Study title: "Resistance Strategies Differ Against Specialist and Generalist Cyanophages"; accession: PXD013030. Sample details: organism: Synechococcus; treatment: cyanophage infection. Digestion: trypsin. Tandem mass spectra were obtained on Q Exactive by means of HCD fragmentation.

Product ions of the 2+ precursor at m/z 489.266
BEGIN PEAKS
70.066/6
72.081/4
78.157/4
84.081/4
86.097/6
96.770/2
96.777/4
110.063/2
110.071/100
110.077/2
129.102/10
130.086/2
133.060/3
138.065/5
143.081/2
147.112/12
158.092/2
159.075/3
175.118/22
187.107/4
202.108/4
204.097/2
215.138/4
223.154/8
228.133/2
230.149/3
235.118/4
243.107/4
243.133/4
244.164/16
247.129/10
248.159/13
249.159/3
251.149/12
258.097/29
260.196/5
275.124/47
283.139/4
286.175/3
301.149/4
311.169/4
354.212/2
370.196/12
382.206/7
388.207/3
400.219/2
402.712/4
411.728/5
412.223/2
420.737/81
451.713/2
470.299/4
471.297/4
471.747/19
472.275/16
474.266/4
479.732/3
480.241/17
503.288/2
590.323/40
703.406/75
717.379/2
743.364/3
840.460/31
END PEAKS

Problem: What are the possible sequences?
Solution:
* HHLSQTVR (prob. 99%)

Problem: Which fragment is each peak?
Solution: 175.118 y1 +R, 503.288 y4 +QTV, 590.323 y5 +S, 703.406 y6 +L, 840.460 y7 +H, 420.737 y7++, 275.124 b2 +HH, 388.207 b3 +L, 158.092 y1-NH3, 411.728 y7-H2O++, 412.223 y7-NH3++, 370.196 b3-H2O, 247.129 a2, 223.154 int. HL-CO, 251.149 int. HL, 72.081 immonium V, 86.097 immonium L/I, 110.071 immonium H

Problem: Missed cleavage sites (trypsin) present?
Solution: None were missed.

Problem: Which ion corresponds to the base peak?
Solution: m/z 110.071: immonium H, the immonium ion of histidine.

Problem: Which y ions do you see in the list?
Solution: y1, y4, y5, y6 and y7.

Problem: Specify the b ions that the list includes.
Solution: b2 and b3.